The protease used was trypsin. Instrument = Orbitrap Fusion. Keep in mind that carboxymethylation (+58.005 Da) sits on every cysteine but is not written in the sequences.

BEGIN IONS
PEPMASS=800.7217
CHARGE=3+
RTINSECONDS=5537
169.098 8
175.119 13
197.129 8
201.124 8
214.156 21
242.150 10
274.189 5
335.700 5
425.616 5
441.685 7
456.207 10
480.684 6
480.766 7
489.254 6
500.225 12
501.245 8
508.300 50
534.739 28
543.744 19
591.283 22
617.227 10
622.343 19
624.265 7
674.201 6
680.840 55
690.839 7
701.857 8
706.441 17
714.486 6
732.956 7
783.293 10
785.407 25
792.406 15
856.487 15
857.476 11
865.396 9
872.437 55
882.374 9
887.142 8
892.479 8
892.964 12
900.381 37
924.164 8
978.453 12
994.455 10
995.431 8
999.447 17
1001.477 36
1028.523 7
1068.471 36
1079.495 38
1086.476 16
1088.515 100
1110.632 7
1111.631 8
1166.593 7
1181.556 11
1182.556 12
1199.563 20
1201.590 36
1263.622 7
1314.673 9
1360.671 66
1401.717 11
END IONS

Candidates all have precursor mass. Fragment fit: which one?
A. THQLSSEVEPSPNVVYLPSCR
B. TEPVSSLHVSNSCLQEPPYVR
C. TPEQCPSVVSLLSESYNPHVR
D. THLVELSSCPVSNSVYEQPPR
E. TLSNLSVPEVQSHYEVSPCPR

C, i.e. TPEQCPSVVSLLSESYNPHVR.

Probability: 95%
Assigned peaks: 175.119 -> y1+; 274.189 -> y2+; 508.300 -> y4+; 622.343 -> y5+; 785.407 -> y6+; 872.437 -> y7+; 1001.477 -> y8+; 501.245 -> y8++; 1088.515 -> y9+; 1201.590 -> y10+; 1314.673 -> y11+; 1401.717 -> y12+; 892.479 -> y16++; 456.207 -> b4+; 617.227 -> b5+; 900.381 -> b8+; 999.447 -> b9+; 1086.476 -> b10+; 1199.563 -> b11+; 783.293 -> b7-H2O+; 882.374 -> b8-H2O+; 1068.471 -> b10-H2O+; 1181.556 -> b11-H2O+; 201.124 -> SL internal; 1182.556 -> b11-H2O+ M+1